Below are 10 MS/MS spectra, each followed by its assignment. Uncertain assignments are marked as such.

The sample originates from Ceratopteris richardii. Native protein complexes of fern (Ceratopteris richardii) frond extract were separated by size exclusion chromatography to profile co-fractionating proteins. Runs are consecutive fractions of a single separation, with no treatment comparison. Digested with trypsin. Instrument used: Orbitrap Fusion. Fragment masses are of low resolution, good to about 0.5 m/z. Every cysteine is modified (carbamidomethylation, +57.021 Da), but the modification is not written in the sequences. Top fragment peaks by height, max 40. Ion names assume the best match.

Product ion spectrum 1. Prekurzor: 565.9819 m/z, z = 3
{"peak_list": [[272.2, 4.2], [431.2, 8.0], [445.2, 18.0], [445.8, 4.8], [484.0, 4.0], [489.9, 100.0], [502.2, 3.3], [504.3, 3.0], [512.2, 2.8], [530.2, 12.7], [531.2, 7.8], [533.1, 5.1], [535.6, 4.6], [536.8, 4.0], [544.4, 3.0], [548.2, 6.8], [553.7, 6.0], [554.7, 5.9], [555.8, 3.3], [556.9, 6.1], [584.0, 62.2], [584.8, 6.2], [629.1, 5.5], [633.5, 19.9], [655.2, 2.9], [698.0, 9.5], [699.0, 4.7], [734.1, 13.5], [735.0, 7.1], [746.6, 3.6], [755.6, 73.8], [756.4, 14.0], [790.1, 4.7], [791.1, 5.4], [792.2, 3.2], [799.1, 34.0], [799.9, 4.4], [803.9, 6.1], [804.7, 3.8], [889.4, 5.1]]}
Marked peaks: {"755.6": "y14++", "584.0": "y11++", "799.1": "y15++", "633.5": "y12++", "530.2": "b5+", "698.0": "y13++", "431.2": "b4+", "544.4": "y5+", "512.2": "b5-H2O+"}
What it could be:
* VSDEVPLLADLKPSGR | 0.90
Formula: C74H126N20O25

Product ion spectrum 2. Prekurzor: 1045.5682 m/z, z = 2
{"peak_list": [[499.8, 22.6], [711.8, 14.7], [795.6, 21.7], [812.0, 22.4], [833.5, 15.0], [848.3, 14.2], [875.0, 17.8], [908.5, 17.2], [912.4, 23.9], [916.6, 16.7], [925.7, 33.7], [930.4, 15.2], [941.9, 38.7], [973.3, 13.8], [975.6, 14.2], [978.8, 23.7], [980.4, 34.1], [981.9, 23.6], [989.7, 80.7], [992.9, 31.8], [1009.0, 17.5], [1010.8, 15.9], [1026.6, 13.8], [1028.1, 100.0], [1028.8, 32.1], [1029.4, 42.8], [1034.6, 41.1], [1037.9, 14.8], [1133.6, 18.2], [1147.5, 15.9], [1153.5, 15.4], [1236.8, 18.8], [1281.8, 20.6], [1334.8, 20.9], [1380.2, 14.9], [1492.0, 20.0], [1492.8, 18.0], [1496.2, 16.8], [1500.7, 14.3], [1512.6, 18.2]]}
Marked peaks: no assignments
What it could be: no peptide assigned

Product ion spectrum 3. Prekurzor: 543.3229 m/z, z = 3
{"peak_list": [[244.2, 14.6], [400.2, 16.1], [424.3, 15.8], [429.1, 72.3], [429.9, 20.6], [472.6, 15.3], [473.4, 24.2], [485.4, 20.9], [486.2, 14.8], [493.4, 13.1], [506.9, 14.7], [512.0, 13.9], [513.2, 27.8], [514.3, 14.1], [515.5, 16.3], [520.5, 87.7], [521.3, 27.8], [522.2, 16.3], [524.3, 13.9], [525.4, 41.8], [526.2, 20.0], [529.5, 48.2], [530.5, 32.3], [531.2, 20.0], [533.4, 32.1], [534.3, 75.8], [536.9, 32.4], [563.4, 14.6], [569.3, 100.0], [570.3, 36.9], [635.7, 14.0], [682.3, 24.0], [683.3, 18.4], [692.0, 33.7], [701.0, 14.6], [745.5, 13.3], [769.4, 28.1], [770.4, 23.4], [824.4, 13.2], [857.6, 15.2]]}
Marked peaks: no assignments
What it could be: unknown

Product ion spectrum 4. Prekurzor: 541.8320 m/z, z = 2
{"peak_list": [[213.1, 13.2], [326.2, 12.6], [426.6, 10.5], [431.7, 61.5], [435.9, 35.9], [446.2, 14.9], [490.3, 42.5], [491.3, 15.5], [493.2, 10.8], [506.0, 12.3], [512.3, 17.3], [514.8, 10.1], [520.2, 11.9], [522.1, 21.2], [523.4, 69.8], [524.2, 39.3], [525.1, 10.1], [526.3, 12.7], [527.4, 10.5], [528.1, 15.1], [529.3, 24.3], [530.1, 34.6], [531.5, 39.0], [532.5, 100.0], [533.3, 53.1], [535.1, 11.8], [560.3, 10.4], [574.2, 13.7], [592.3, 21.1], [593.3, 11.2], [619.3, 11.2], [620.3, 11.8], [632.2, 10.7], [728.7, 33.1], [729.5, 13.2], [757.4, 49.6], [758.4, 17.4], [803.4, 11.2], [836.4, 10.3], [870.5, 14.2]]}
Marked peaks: {"532.5": "parent-H2O++", "757.4": "y7+", "435.9": "y8++", "758.4": "y7+ isotope", "870.5": "y8+", "213.1": "b2+", "326.2": "b3+", "520.2": "b5-H2O+"}
What it could be:
* LVLPDGSILR | 0.35
* something unlisted | 0.65

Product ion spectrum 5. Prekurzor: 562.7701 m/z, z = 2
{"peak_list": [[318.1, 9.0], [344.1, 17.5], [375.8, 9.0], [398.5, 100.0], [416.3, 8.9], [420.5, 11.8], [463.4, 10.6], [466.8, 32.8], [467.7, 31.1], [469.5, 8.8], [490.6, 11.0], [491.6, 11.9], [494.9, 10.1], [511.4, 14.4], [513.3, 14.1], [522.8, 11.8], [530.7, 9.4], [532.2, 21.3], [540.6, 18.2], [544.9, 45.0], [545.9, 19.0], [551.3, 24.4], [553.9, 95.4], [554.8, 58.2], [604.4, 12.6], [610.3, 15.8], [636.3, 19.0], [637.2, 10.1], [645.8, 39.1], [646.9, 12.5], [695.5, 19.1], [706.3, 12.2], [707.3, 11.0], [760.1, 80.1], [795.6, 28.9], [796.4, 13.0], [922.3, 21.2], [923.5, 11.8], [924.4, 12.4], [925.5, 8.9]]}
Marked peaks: {"553.9": "parent-H2O++", "922.3": "y8+", "636.3": "y5+", "923.5": "y8+ isotope", "637.2": "y5+ isotope", "318.1": "b3+", "375.8": "y6++", "416.3": "y3+"}
What it could be:
* TTDGNGYLQR | 0.80
* something unlisted | 0.20

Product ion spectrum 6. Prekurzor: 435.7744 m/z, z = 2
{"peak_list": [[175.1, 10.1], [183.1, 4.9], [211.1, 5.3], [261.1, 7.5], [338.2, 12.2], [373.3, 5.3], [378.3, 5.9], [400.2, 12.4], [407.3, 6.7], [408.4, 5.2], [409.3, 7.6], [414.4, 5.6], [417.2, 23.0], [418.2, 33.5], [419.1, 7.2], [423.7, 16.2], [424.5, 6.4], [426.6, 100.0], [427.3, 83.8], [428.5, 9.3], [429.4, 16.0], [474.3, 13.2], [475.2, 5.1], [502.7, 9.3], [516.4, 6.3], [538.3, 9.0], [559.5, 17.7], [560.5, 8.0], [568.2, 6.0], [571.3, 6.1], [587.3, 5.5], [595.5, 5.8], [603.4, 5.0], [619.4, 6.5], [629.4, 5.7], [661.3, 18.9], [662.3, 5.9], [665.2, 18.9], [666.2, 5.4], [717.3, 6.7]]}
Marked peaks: {"426.6": "parent-H2O++", "417.2": "y3+", "400.2": "y3-NH3+ or y7++", "175.1": "y1+", "516.4": "y4+", "587.3": "y5+"}
What it could be:
* AVLAVLER | 0.75
* something unlisted | 0.25

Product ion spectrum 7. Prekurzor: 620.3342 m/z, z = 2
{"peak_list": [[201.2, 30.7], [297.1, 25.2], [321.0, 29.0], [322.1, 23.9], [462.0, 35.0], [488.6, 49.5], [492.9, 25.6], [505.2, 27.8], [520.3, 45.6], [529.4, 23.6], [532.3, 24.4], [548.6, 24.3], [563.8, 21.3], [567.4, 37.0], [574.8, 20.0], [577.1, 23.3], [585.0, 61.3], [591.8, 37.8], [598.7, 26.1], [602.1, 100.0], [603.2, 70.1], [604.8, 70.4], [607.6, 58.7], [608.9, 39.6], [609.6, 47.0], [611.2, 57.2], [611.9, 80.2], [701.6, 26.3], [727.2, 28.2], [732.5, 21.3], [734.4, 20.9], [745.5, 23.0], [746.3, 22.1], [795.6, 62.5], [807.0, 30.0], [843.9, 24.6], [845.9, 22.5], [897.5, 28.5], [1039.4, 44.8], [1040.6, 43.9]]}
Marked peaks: no assignments
What it could be: no reliable match

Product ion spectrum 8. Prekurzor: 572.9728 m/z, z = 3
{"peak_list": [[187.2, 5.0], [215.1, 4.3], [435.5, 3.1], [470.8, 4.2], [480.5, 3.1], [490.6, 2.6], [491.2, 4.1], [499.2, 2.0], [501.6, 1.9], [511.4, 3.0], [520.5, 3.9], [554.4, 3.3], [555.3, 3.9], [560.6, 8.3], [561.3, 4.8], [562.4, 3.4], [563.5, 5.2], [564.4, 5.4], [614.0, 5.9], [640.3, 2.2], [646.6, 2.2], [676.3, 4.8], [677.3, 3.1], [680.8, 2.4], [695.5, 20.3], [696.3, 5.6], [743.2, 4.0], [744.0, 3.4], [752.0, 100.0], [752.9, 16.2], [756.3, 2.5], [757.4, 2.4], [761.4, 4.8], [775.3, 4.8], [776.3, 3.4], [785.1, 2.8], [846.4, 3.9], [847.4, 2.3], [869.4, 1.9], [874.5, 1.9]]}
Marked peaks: {"752.0": "y13++", "695.5": "y12++", "614.0": "y11++", "187.2": "a2+", "215.1": "b2+"}
What it could be:
* TLLYGGIFMYPADKK | 0.60
* something unlisted | 0.40

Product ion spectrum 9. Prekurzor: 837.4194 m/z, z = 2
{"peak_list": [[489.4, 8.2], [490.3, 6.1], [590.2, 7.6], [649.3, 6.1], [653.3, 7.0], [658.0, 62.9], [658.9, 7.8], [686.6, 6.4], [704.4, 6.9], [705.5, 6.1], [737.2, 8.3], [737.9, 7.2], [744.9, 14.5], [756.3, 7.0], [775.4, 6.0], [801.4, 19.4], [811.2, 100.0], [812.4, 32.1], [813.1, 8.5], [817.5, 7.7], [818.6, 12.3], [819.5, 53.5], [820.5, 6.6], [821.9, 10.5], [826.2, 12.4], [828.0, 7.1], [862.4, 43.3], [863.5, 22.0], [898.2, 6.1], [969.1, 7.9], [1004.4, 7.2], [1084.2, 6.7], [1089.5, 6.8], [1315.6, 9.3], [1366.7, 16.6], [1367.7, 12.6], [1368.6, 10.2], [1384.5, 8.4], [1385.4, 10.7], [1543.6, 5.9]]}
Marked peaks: no assignments
What it could be: no peptide assigned

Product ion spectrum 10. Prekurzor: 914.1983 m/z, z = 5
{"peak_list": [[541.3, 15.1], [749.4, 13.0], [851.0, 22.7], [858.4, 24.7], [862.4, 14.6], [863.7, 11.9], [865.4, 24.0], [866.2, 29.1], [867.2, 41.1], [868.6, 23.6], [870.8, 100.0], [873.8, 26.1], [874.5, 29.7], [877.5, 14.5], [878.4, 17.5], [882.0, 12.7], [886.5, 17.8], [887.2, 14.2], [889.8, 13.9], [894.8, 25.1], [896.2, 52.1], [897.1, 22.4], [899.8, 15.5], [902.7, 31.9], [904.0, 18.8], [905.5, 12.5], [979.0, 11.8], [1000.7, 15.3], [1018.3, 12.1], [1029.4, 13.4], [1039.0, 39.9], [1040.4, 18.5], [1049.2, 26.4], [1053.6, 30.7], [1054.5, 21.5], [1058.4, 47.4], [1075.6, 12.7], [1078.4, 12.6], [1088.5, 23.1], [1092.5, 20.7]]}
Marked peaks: no assignments
What it could be: not identified